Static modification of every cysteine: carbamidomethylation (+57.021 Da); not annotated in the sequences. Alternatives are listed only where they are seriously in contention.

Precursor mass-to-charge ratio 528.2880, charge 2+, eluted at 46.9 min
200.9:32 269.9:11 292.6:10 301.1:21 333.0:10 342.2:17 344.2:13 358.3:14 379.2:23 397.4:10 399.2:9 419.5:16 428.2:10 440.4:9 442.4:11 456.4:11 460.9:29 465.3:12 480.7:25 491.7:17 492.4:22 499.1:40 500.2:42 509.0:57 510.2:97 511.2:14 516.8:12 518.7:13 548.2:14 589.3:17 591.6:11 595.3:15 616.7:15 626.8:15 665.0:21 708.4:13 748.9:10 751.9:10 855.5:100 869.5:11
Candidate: TVFISFWR
How sure: 0.95
Calculated monoisotopic mass: 1054.5600 Da | Mass error: +1.4 ppm | Share of listed intensity explained: 23% | Cleavages seen: 4 of 7 | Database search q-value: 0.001 | Protein match: Redoxin domain protein (Amuc_0260, B2UMF4) | Residues: 427-434 | Order not shown by the fragments: T1-V2, F6-R8
Interpreted peaks: b2+ = 200.9, y2-NH3+ = 344.2, y6++ = 428.2, b5+ = 548.2, y4+ = 595.3, y5+ = 708.4, y6+ = 855.5

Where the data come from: Taxonomy: Akkermansia muciniphila ATCC BAA-835. Recorded for this sample: strain: Muc T (ATCC BAA-835); material: cells; genotype: wild type; medium: basal medium with 0.5% purified mucin; time: 15 h. The digesting enzyme was trypsin. Acquisition details: instrument LTQ Orbitrap, fragmentation CID. Fragment masses are of low resolution, good to about 0.5 m/z.